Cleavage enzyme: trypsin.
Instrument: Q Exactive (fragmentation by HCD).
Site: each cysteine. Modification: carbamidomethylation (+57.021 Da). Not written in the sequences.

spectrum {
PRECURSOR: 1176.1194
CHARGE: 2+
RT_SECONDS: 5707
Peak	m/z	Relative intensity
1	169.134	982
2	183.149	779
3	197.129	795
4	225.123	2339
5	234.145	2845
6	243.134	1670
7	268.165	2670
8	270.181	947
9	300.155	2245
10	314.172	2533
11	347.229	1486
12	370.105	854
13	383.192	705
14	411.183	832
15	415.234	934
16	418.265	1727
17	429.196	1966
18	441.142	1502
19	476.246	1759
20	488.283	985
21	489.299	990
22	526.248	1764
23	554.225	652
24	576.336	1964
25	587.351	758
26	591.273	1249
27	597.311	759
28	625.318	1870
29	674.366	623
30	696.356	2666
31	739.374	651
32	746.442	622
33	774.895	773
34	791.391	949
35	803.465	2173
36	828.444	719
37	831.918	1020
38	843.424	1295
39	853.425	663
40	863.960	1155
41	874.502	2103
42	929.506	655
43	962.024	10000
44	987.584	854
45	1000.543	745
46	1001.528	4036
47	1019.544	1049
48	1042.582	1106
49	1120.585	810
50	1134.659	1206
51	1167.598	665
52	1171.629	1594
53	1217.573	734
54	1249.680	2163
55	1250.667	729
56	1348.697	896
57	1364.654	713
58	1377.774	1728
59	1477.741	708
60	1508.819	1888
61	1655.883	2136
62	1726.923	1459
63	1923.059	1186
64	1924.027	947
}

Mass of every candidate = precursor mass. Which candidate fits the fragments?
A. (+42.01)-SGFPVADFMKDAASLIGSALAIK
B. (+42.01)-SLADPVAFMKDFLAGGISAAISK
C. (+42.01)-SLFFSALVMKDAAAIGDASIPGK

Choose B, (+42.01)-SLADPVAFMKDFLAGGISAAISK.

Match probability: 0.99
Labelled peaks: 234.145 y2 +SK | 347.229 y3 +I | 418.265 y4 +A | 489.299 y5 +A | 576.336 y6 +S | 746.442 y8 +GI | 803.465 y9 +G | 874.502 y10 +A | 987.584 y11 +L | 1134.659 y12 +F | 1249.680 y13 +D | 1377.774 y14 +K | 1508.819 y15 +M | 1655.883 y16 +F | 828.444 y16^2+ | 1726.923 y17 +A | 863.960 y17^2+ | 1923.059 y19 +PV | 962.024 y19^2+ | 1019.544 y20^2+ +D | 243.134 b2 +(+42.01)-SL | 314.172 b3 +A | 429.196 b4 +D | 526.248 b5 +P | 625.318 b6 +V | 696.356 b7 +A | 843.424 b8 +F | 1217.573 b11 +MKD | 1364.654 b12 +F | 1477.741 b13 +L | 739.374 b13^2+ | 774.895 b14^2+ +A | 831.918 b16^2+ +GG | 225.123 b2-18 | 411.183 b4-18 | 1167.598 p-17^2+ | 169.134 internal-PV-28 | 197.129 internal-PV | 268.165 internal-PVA | 300.155 internal-LAD | 383.192 internal-ADPV | 415.234 internal-PVAF | 674.366 internal-PVAFMK